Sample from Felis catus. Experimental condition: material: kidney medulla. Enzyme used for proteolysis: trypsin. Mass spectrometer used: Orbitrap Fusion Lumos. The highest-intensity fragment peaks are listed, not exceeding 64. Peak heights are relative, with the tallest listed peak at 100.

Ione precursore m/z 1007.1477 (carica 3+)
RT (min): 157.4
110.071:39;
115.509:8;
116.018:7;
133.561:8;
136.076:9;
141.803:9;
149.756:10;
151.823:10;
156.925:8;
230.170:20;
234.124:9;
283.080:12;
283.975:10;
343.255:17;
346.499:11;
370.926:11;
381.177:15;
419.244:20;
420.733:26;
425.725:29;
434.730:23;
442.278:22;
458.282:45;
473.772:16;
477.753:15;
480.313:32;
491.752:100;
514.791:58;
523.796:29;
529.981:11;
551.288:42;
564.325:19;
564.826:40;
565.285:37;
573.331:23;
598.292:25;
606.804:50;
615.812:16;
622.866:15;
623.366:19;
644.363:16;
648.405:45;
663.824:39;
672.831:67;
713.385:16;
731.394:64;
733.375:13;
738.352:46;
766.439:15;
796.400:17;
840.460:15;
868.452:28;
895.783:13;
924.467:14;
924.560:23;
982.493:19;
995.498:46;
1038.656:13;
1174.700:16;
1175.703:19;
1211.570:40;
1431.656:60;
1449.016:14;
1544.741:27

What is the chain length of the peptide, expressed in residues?
23 residues long.

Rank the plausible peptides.
[TMT6plex]-LDWSHNFTNMLGYTDAQFTELMR (prob. 99%)

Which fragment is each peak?
  419.244 y3
  796.400 y6
  924.467 y7
  995.498 y8
  1211.570 y10
  1431.656 y12
  1544.741 y13
  343.255 b1
  458.282 b2
  644.363 b3
  731.394 b4
  868.452 b5
  434.730 b5^2
  982.493 b6
  491.752 b6^2
  565.285 b7^2
  615.812 b8^2
  672.831 b9^2
  738.352 b10^2
  713.385 b4-18
  425.725 b5-18^2
  606.804 b8-18^2
  663.824 b9-18^2
  840.460 a5
  110.071 imm H
  136.076 imm Y
  230.170 cleaved tag

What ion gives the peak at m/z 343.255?
At m/z 343.255: b1, corresponding to the first residue (L), charge 1+.